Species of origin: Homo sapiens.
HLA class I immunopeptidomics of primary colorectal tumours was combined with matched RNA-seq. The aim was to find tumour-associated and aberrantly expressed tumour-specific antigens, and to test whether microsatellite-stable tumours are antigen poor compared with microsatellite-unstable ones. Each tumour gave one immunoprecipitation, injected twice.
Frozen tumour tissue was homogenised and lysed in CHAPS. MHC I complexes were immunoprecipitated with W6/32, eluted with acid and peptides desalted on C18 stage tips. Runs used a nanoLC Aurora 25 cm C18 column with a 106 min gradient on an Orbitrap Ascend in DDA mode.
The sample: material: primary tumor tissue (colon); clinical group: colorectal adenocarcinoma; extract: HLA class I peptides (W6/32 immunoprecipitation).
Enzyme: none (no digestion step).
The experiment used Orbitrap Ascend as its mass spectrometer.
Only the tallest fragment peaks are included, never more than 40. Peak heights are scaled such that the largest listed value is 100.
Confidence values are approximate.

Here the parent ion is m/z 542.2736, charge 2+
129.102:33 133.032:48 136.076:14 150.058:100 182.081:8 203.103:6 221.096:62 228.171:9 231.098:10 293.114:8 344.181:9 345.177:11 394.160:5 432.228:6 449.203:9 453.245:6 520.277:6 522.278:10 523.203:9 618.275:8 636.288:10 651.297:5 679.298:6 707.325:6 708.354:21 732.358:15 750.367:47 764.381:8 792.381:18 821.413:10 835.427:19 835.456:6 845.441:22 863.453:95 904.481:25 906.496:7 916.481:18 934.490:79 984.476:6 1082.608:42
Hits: {"VKYETELAM": "99%"}
Modified residues: none; Molecular formula: C48H78N10O16S; Precursor mass error: +0.8 ppm; Measured neutral mass: 1082.533 Da; Residues whose order the peaks leave open: Y3-E4, T5-E6
Peak assignments:
136.076 → imm. Y
150.058 → y(1)
203.103 → internal ET-CO
221.096 → y(2)
228.171 → b(2)
231.098 → internal ET
293.114 → internal YE
344.181 → internal TEL
394.160 → internal YET
432.228 → b(7)(2+)
520.277 → b(4)
523.203 → internal YETE
732.358 → b(6)-H2O
750.367 → b(6)
835.456 → a(7)
845.441 → b(7)-H2O
863.453 → b(7)
906.496 → a(8)
916.481 → b(8)-H2O
934.490 → b(8)
984.476 → y(8)